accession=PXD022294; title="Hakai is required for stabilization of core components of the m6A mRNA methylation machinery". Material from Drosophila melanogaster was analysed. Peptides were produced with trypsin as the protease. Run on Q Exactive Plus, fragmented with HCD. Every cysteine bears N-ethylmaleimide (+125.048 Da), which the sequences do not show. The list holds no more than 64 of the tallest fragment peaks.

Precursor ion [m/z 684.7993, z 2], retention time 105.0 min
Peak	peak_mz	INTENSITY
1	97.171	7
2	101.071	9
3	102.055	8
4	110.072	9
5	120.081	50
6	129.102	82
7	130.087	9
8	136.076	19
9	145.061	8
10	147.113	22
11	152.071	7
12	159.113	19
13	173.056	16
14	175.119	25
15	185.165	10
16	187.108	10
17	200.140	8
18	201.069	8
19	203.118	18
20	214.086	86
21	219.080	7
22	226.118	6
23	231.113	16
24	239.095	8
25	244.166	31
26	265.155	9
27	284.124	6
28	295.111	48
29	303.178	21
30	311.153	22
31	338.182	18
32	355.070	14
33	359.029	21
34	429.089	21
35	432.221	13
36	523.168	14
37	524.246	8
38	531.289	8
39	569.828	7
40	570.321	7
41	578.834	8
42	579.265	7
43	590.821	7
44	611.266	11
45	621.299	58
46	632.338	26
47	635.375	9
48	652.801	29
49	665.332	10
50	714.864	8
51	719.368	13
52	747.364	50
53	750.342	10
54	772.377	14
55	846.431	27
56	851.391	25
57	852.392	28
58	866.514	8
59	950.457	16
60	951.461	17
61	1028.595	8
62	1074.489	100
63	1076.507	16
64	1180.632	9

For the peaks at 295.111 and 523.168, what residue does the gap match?
A gap of 228.057 fits cysteine (C) with N-ethylmaleimide, residue mass 228.057.

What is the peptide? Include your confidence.
FM[Oxidation]CVDTVEQR
ID confidence: 99%

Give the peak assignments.
- Q immonium, 101.071
- E immonium, 102.055
- F immonium, 120.081
- y1, 175.119
- b2-CH4SO, 231.113
- b2, 295.111
- y2, 303.178
- y3, 432.221
- b3, 523.168
- y4, 531.289
- y9-CH4SO²⁺, 579.265
- y9²⁺, 611.266
- y5, 632.338
- precursor-CH4SO²⁺, 652.801
- y6, 747.364
- y7, 846.431
- y8, 1074.489

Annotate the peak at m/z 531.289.
The signal at m/z 531.289 is annotated y4: the last 4 residues (VEQR), charge 1+.

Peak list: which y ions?
y1, y2, y3, y4, y5, y6, y7, y8 and y9.

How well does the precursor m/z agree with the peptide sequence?
Taking 684.7998 as the calculated m/z, the error equals -0.7 ppm.